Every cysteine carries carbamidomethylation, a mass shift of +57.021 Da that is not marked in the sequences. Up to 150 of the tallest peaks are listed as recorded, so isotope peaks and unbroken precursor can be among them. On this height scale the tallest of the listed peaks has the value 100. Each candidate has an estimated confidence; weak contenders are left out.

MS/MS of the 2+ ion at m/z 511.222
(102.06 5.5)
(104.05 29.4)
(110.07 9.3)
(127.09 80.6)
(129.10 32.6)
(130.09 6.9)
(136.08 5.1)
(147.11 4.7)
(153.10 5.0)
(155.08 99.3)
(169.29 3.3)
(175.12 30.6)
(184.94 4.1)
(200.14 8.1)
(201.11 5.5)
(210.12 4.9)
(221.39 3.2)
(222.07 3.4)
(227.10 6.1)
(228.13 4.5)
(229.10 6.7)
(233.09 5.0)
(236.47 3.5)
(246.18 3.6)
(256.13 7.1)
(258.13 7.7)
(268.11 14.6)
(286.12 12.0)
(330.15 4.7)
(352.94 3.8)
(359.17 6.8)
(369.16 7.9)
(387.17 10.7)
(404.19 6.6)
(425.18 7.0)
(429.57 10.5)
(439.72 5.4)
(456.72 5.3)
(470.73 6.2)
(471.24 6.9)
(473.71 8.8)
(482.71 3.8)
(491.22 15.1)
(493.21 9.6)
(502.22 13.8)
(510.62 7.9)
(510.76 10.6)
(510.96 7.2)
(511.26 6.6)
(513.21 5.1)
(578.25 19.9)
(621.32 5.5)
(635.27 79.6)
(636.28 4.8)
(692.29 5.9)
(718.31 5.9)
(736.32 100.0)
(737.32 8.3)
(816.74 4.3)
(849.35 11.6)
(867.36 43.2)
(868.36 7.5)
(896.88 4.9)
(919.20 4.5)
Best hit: GPMTGSSGGDR
ID confidence: 99%
Also possible: nothing close
Modifications: none
Calculated mass: 1020.4295 Da
Explained intensity: 74%
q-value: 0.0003
Protein match: TATA-binding protein-associated factor 2N (TAF15, Q92804)
Residues: 196-206
Observed mass: 1020.429 Da
Order taken from the database: G8-D10
Ions assigned:
| m/z | ion |
|---|---|
| 104.05 | imm. M |
| 127.09 | a2 |
| 155.08 | b2 |
| 175.12 | y1 |
| 201.11 | int(PM-CO) |
| 229.10 | int(PM) |
| 233.09 | int(MT) |
| 258.13 | a3 |
| 268.11 | b3-H2O |
| 286.12 | b3 |
| 330.15 | int(PMT) |
| 359.17 | a4 |
| 369.16 | b4-H2O |
| 387.17 | b4 |
| 404.19 | y4 |
| 425.18 | y9-H2O^2 |
| 473.71 | y10-H2O^2 |
| 482.71 | y10^2 |
| 491.22 | y5 |
| 502.22 | p-H2O^2 |
| 513.21 | b6-H2O |
| 578.25 | y6 |
| 635.27 | y7 |
| 636.28 | y7 iso1 |
| 718.31 | y8-H2O |
| 736.32 | y8 |
| 849.35 | y9-H2O |
| 867.36 | y9 |
| 868.36 | y9 iso1 |

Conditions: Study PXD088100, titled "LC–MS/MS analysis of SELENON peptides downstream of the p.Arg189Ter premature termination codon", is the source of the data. The biological material was derived from Homo sapiens. The sample: strain: HEK293; material: cultured cells; genotype: expressing wild-type SELENON (FLAG-tagged); treatment: sodium selenite; dose: 1 µM; extract: whole-cell lysate, gel-separated. The proteins underwent trypsin digestion. Note that the data were acquired on Q Exactive with HCD fragmentation.